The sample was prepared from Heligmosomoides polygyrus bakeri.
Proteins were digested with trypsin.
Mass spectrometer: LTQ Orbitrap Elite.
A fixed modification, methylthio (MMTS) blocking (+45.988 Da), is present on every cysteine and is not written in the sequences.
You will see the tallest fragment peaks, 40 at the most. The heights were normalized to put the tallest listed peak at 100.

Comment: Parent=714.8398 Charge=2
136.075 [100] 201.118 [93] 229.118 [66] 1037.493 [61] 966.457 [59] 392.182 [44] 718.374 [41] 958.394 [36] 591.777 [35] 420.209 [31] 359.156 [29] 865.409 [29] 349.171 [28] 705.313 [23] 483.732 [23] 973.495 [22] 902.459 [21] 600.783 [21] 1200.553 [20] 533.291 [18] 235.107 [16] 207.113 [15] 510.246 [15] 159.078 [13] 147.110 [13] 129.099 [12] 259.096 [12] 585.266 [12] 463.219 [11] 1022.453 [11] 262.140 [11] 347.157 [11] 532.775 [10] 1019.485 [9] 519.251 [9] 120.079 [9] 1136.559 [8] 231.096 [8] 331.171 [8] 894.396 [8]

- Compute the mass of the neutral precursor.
  1427.665 Da, found by subtracting 1.00728 from the m/z and multiplying the difference by 2.

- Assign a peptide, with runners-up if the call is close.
  DLYATM[Oxidation]GQIASDK
Estimated confidence: almost certain

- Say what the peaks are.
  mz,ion
136.075,imm(Y)
147.110,y_1
159.078,internal AS
207.113,internal YA-CO
229.118,b_2
235.107,internal YA
262.140,y_2
349.171,y_3
392.182,b_3
420.209,y_4
463.219,b_4
483.732,y_9^2+
510.246,y_10-H2O^2+
519.251,y_10^2+
533.291,y_5
591.777,y_11-H2O^2+
600.783,y_11^2+
718.374,y_7
865.409,y_8
902.459,y_9-CH4SO
966.457,y_9
973.495,y_10-CH4SO
1019.485,y_10-H2O
1037.493,y_10
1136.559,y_11-CH4SO
1200.553,y_11

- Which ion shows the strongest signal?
  m/z 136.075 is identified as imm(Y), representing the immonium ion of tyrosine.

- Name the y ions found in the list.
  y1, y2, y3, y4, y5, y7, y8, y9, y10 and y11.